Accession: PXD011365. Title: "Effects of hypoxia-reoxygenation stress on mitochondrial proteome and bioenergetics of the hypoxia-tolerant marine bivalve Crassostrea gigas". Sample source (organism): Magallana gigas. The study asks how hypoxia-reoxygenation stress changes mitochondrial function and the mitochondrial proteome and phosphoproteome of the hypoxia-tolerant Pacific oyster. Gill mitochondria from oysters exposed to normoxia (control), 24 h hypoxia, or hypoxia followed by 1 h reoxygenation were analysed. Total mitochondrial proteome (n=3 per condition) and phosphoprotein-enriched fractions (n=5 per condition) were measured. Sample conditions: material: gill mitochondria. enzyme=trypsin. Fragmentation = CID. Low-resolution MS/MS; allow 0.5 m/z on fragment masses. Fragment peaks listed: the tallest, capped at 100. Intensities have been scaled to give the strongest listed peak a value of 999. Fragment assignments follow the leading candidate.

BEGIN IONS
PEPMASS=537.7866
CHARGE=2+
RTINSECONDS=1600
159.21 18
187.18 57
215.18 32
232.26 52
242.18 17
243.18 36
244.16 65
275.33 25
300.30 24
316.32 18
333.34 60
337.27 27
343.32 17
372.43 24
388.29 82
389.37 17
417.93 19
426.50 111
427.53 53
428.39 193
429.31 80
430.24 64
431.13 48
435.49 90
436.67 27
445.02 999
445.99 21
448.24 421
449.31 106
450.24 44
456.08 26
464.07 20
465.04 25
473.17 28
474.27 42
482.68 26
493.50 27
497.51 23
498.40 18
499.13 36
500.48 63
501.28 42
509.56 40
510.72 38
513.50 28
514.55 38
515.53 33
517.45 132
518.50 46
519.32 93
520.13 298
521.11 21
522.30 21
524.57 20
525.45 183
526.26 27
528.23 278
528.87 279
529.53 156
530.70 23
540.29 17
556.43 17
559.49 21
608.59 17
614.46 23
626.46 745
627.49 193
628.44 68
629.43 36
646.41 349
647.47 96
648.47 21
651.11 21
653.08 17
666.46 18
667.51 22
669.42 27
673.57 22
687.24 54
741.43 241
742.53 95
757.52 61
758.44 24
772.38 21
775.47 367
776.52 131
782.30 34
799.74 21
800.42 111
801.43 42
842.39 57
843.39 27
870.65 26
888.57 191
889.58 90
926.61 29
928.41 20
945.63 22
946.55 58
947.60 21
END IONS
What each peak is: 275.33 is y2 +KK; 388.29 is y3 +L; 517.45 is y4 +E; 646.41 is y5 +E; 888.57 is y7 +EL; 445.02 is y7^2; 187.18 is b2 +AD; 687.24 is b6; 800.42 is b7 +L; 928.41 is b8 +K; 741.43 is y6-H2O; 540.29 is b5-H2O; 669.42 is b6-H2O; 782.30 is b7-H2O; 528.87 is precursor-H2O^2; 389.37 is y3 13C; 518.50 is y4 13C; 647.47 is y5 13C; 742.53 is y6-H2O 13C; 801.43 is b7 13C; 889.58 is y7 13C
Likeliest peptide: ADELEELKK
Certainty: fairly confident
Lower-ranked matches: ADLEEELKK (doubtful)
Two adjacent residues could be the other way round.
Elemental formula: C46H79N11O18
Theoretical neutral mass: 1073.5605 Da
Precursor mass error: -1.7 ppm
Intensity explained: 36%
Cleavages seen: 6 of 8
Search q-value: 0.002
Organism: Magallana gigas
Measured neutral mass: 1073.559 Da
Residues whose order the peaks leave open: A1-D2, E3-L4